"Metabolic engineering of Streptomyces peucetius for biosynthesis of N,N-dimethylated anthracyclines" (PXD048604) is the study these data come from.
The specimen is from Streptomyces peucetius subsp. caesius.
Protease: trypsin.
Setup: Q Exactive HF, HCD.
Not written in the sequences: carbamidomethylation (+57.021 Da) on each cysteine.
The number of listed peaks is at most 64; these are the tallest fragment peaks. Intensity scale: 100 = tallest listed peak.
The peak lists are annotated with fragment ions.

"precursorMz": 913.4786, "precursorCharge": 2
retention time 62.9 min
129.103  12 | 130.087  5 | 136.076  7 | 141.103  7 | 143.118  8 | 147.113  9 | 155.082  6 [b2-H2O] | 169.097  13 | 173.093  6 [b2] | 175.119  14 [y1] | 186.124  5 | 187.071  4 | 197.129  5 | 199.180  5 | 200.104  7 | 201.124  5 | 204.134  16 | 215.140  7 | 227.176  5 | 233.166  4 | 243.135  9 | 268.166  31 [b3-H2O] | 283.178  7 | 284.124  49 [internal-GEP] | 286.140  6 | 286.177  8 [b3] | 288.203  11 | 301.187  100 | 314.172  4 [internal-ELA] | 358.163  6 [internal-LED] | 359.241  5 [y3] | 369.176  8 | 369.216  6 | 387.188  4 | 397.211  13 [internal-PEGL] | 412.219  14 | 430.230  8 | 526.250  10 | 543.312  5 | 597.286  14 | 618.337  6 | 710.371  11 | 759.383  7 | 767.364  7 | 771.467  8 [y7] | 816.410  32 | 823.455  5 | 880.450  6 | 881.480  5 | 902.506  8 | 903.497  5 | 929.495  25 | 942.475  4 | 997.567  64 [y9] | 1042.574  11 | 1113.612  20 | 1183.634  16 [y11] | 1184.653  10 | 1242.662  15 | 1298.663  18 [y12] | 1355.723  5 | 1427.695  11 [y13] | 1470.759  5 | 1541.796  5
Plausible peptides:
#1 ATLLEDGEPEGLLELAR, 90%
Modified residues: none; Chemical formula: C79H132N20O29; Theoretical neutral mass: 1824.9469 Da; Matched intensity: 33%; Stretches of unproven order: A1-T2, G7-E8, P9-E10, G11-E14, L15-A16